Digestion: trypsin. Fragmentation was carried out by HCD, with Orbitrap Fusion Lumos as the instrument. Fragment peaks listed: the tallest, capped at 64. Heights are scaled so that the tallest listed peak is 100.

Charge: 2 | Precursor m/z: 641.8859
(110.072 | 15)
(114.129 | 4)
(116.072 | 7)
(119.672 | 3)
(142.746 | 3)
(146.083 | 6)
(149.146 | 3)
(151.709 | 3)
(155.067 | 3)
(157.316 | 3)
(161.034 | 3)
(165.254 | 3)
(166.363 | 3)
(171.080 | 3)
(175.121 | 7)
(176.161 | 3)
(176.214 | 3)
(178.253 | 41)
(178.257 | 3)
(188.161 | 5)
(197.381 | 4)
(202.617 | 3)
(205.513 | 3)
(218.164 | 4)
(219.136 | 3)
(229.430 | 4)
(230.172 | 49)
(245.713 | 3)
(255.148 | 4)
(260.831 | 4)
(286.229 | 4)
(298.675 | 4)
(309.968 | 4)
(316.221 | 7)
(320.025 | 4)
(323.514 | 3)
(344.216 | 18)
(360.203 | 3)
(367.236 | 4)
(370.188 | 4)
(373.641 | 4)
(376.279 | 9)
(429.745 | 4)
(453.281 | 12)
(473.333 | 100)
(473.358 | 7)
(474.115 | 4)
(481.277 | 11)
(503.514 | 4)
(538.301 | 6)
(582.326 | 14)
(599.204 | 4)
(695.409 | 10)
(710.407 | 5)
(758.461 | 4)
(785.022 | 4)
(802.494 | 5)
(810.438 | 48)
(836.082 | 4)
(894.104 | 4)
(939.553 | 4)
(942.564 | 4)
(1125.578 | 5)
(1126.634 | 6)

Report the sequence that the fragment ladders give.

At charge 2+, a precursor m/z of 641.8859 gives a neutral mass of 1281.757 Da.

For the y series, read from the C-terminus and start from water plus a proton (19.018):
y1 376.279: +357.261 = K(+229.16)
y2 473.333: +97.054 = P
y 802.494: +329.161 = unidentified residues
y 939.553: +137.059 = H
Difference between MH+ and the last y ion: 343.21 = N with the terminal +229.16

b ladder from the N-terminus, baseline proton = 1.007:
b1 344.216: +343.209 = N with the terminal +229.16
b2 481.277: +137.061 = H
b3 582.326: +101.049 = T
b4 695.409: +113.083 = L/I
b5 810.438: +115.029 = D
Gap between the last b ion and the whole peptide (MH+, less water): 454.32 = perhaps K(+229.16) + P (order unknown)

[TMT6plex]-NHTLDPK[TMT6plex] matches; calculated mass 1281.745 Da. The steps do not tell L from I, so the letters chosen there are not shown by the ladders.

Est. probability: 98%
Assignments: 110.072 (H immonium), 230.172 (whole tag), 316.221 (a1), 344.216 (b1), 376.279 (y1), 453.281 (a2), 473.333 (y2), 481.277 (b2), 582.326 (b3), 695.409 (b4), 802.494 (y5), 810.438 (b5), 939.553 (y6)